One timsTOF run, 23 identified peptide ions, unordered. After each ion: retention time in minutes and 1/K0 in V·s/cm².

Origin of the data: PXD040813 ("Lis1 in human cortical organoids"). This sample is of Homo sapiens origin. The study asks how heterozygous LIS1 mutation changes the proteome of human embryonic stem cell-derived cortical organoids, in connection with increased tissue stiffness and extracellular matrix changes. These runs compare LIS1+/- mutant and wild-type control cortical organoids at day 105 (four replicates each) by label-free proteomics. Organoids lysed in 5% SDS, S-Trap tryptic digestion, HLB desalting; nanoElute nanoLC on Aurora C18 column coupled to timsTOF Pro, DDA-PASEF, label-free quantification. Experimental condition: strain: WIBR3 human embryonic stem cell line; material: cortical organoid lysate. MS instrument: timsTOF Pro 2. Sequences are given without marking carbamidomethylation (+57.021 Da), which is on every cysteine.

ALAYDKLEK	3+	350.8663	18.6	0.684
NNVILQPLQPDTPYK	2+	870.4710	53.9	1.033
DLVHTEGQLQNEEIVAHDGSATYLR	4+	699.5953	52.5	0.918
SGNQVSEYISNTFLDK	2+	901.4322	61.5	1.074
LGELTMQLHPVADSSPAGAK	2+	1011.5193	47.8	1.156
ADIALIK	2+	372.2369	31.8	0.709
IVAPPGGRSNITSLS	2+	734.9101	39.5	0.956
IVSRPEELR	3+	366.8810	14.4	0.728
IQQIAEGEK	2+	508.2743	10.5	0.804
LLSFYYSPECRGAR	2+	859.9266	49.5	1.061
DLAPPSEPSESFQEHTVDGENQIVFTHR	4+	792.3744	53.7	0.945
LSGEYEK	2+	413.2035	4.8	0.737
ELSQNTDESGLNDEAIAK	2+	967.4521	34.9	1.063
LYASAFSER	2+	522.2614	28.8	0.837
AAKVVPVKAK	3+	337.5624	4.0	0.702
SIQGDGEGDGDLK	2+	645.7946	14.9	0.880
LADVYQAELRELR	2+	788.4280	49.8	1.033
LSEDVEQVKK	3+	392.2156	11.8	0.672
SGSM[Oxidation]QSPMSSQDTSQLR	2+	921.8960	22.2	1.037
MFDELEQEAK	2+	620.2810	41.6	0.901
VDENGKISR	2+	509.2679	2.9	0.802
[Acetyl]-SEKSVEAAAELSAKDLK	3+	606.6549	46.4	0.868
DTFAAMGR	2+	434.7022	25.2	0.755